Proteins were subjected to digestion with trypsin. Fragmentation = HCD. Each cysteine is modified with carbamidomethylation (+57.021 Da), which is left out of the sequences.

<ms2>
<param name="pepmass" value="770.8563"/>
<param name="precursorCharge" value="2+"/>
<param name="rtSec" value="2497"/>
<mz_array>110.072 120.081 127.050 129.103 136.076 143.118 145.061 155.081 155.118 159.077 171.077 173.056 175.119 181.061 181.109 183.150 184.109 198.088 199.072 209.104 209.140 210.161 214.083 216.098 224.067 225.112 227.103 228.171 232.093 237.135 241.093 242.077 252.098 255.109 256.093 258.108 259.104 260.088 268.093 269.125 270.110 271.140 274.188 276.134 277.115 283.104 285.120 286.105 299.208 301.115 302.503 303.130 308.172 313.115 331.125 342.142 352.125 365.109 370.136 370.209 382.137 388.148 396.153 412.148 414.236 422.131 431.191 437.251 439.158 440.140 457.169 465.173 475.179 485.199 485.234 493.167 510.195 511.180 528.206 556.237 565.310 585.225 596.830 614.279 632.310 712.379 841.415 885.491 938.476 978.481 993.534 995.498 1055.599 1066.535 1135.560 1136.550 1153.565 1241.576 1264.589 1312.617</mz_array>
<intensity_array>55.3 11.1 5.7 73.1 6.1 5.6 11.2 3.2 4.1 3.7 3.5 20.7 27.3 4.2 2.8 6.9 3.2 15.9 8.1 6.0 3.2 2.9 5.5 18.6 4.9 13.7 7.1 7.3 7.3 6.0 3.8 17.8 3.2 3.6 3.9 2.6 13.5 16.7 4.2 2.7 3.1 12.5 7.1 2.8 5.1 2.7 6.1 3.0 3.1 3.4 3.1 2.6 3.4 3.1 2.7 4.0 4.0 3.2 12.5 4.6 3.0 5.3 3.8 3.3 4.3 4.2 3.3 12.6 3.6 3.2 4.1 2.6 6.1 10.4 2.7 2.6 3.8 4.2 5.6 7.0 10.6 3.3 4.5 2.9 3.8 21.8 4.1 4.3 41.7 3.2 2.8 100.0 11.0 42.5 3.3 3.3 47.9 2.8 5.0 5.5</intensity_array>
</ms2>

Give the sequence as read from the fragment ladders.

Precursor m/z 770.8563 at 2+ works out to 1539.698 Da neutral mass.

With water plus a proton (19.018) as the starting point, the y ladder from the C-terminus reads:
y1 175.119: +156.101 = R
y2 274.188: +99.069 = V
y3 437.251: +163.063 = Y
y4 565.310: +128.059 = Q
y5 712.379: +147.069 = F
y6 841.415: +129.036 = E
y7 938.476: +97.061 = P
y8 995.498: +57.022 = G
y9 1066.535: +71.037 = A
y10 1153.565: +87.030 = S
Step from the final y ion to the whole peptide (MH+): 387.14 = a gap, left open

With a proton (1.007) as the starting point, the b ladder from the N-terminus reads:
b2 173.056: +172.049 = a gap that may be D + G (this step gives no order)
b3 260.088: +87.032 = S
b4 388.148: +128.060 = Q
b5 475.179: +87.031 = S

These singly charged ions give only part of the sequence: <gap 172.049>SQSAGPEFQYVR.

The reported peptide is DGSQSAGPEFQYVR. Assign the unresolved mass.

The gap of 172.049 is DG, calculated 172.048.
Total: 1539.695 Da calculated, 1539.698 Da from the precursor.

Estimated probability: 99%
Marked peaks: 175.12 = y1; 274.19 = y2; 437.25 = y3; 565.31 = y4; 712.38 = y5; 841.42 = y6; 938.48 = y7; 995.50 = y8; 1066.54 = y9; 1153.57 = y10; 173.06 = b2; 260.09 = b3; 388.15 = b4; 475.18 = b5; 1135.56 = y10-H2O; 1264.59 = y11-NH3; 632.31 = y11-H2O++; 242.08 = b3-H2O; 370.14 = b4-H2O; 457.17 = b5-H2O; 528.21 = b6-H2O; 585.23 = b7-H2O; 145.06 = a2; 232.09 = a3; 155.08 = internal GP; 159.08 = internal SA; 198.09 = internal SQ-H2O; 216.10 = internal SQ; 227.10 = internal PE; 276.13 = internal FQ; 285.12 = internal SQS-H2O; 303.13 = internal SQS; 431.19 = internal GPEF; 120.08 = imm F; 136.08 = imm Y